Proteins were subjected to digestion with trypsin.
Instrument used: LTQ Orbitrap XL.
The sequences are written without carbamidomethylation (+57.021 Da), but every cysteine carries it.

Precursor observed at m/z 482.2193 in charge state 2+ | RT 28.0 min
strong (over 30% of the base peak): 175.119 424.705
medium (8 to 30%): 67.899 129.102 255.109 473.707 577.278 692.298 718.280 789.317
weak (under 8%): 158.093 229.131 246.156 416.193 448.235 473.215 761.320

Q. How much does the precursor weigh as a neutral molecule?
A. The m/z less the proton mass (1.00728), all multiplied by 2, is 962.424 Da.

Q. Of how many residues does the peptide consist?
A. The peptide is 8 residues long.

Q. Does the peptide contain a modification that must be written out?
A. No, none to report.

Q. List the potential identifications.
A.
- DRDEAMAR - 99%

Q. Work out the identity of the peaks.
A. 158.093 is y(1)-NH3, 175.119 is y(1), 229.131 is y(2)-NH3, 246.156 is y(2), 255.109 is b(2)-NH3, 416.193 is y(7)-NH3^2, 424.705 is y(7)^2, 448.235 is y(4), 473.215 is precursor-H2O^2, 473.707 is precursor-NH3^2, 577.278 is y(5), 692.298 is y(6), 718.280 is b(6), 761.320 is a(7), 789.317 is b(7)

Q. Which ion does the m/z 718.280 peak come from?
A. mz=718.280; ion=b(6); description=the first 6 residues (DRDEAM), charge 1+

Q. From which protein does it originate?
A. Biotin carboxylase (accC, Q88QD6), residues 397 to 404.

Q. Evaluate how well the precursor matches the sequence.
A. Compared with the calculated m/z (482.2193), the error amounts to +0.1 ppm.

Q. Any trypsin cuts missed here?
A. No cut occurred after R2, so the count is 1.